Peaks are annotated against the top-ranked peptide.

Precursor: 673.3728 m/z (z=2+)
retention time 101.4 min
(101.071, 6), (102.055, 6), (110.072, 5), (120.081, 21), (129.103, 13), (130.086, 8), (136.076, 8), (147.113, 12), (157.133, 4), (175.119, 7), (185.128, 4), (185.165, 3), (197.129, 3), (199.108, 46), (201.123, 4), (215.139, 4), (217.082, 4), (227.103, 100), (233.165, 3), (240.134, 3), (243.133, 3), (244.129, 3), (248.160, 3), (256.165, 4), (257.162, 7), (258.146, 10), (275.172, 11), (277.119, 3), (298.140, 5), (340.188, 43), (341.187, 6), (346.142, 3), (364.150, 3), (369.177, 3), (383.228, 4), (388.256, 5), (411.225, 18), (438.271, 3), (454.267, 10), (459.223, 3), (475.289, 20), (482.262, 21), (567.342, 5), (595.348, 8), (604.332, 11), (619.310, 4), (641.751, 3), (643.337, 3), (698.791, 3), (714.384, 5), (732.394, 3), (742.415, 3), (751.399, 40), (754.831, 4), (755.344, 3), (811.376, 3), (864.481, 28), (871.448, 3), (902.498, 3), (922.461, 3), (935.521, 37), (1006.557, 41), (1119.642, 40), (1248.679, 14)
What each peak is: 147.113 y1 +K; 275.172 y2 +Q; 388.256 y3 +I; 475.289 y4 +S; 604.332 y5 +E; 751.399 y6 +F; 864.481 y7 +I; 935.521 y8 +A; 1006.557 y9 +A; 1119.642 y10 +L; 1248.679 y11 +E; 227.103 b2 +PE; 340.188 b3 +L; 411.225 b4 +A; 482.262 b5 +A; 595.348 b6 +I; 742.415 b7 +F; 129.103 y1-H2O; 130.086 y1-NH3; 257.162 y2-H2O; 258.146 y2-NH3; 199.108 a2; 383.228 a4; 454.267 a5; 157.133 internal-LA-CO; 185.128 internal-LA; 201.123 internal-SI; 215.139 internal-EL-CO; 217.082 internal-ES; 243.133 internal-EL; 256.165 internal-LAA; 277.119 internal-FE; 346.142 internal-FES-H2O; 364.150 internal-FES; 101.071 imm Q; 102.055 imm E; 120.081 imm F
Candidate: PELAAIFESIQK [more likely than not, 80%]; PELAALFESIQK [less likely, 20%]

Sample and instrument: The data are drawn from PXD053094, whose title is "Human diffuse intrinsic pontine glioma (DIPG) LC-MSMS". This one is from Homo sapiens. Experimental condition: material: anti-Flag immunoprecipitate from whole-cell lysate; extract: Flag affinity pull-down, SDS-PAGE gel bands. Protease used: trypsin. Recorded with HCD fragmentation (instrument: Q Exactive HF).